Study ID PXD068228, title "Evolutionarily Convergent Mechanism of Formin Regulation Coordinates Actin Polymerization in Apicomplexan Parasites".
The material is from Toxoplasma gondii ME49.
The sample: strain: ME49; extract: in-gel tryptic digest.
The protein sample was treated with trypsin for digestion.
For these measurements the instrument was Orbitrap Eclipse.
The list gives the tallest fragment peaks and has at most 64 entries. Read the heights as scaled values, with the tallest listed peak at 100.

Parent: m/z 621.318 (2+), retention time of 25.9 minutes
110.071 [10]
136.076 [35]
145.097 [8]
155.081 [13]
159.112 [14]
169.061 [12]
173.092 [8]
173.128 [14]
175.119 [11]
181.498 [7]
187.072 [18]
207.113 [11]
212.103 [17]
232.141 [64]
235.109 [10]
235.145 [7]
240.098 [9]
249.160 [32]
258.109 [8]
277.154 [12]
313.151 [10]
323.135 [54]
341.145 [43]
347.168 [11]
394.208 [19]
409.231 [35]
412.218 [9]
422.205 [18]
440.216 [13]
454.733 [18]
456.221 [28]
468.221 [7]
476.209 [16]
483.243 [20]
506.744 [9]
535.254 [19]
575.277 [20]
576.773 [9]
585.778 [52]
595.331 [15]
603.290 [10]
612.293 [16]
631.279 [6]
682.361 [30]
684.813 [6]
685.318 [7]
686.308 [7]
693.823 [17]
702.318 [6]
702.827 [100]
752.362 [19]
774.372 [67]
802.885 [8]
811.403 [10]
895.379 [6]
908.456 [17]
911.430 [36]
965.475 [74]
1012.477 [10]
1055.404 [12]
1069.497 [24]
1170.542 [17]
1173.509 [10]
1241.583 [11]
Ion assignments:
965.475	y(9)
136.076	Y immonium
409.231	y(3)
249.160	a(2)
682.361	y(6)
483.243	y(9)(2+)
454.733	y(8)(2+)
908.456	y(8)
595.331	y(5)
277.154	b(2)
175.119	y(1)
110.071	H immonium
811.403	y(7)
Sequence: YLGPESSVPHR (confidence 0.99)
PTMs: none
Elemental formula: C55H84N16O17
Calculated monoisotopic mass: 1240.6200 Da
Intensity explained: 25%
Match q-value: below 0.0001
Protein: Immune mapped protein 2 N-terminal domain-containing protein (TGME49_232280, S8F5Z1)
Position in protein: 218-228
Observed mass: 1240.621 Da
Residues the ladder does not order: Y1-L2, S7-V8, P9-H10